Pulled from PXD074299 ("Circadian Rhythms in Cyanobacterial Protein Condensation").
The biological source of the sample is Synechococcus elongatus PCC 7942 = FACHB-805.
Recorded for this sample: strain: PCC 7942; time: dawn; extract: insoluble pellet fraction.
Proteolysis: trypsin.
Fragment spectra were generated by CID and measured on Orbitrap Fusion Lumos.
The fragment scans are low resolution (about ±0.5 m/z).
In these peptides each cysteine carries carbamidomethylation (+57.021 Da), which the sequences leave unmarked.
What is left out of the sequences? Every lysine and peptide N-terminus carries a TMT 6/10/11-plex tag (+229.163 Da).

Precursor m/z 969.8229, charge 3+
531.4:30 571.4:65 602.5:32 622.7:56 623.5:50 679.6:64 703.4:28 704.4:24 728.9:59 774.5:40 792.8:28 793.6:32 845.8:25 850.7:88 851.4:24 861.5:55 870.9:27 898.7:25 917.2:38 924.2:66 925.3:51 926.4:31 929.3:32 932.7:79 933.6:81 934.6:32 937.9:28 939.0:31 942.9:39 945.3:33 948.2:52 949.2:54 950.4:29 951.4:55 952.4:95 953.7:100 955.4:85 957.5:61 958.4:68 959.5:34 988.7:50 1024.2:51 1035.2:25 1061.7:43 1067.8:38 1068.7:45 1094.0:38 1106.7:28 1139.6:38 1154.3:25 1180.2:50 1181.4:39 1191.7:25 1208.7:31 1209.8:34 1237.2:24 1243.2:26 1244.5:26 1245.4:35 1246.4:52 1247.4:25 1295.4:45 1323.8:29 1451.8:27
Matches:
* LIHACGM(+15.99)TDIVQDFEASATALVSGR (confident)
Modified residues: oxidation on M7
Formula: C121[13C]4H204N33[15N]O41S2
Mass error: -0.0 ppm
Bonds covered: 12 of 24
Protein: Precorrin-8X methylmutase (Synpcc7942_1852, Q31M37)
Protein positions: 39-63
Taxon: Synechococcus elongatus
Observed mass: 2906.447 Da
Order not fixed by the main ion series: L1-D9, A20-V22, S23-R25
Assigned peaks:
531.4 30 y5 or y11++
571.4 65 ?
602.5 32 y6
622.7 56 ?
623.5 50 ?
679.6 64 b10++
703.4 28 y7
704.4 24 ?
728.9 59 b11++
774.5 40 y8
792.8 28 b12++
793.6 32 ?
845.8 25 ?
850.7 88 b13++
851.4 24 ?
861.5 55 y9
870.9 27 ?
898.7 25 ?
917.2 38 ?
924.2 66 b14++
925.3 51 ?
926.4 31 ?
929.3 32 ?
932.7 79 y10
933.6 81 ?
934.6 32 ?
937.9 28 ?
939.0 31 ?
942.9 39 ?
945.3 33 ?
948.2 52 ?
949.2 54 ?
950.4 29 ?
951.4 55 ?
952.4 95 ?
953.7 100 ?
955.4 85 ?
957.5 61 ?
958.4 68 ?
959.5 34 ?
988.7 50 b15++
1024.2 51 b16++
1035.2 25 ?
1061.7 43 y11
1067.8 38 b17++
1068.7 45 ?
1094.0 38 ?
1106.7 28 ?
1139.6 38 ?
1154.3 25 ?
1180.2 50 ?
1181.4 39 ?
1191.7 25 y12-NH3
1208.7 31 y12
1209.8 34 ?
1237.2 24 ?
1243.2 26 ?
1244.5 26 b9
1245.4 35 ?
1246.4 52 ?
1247.4 25 ?
1295.4 45 b22++
1323.8 29 y13
1451.8 27 y14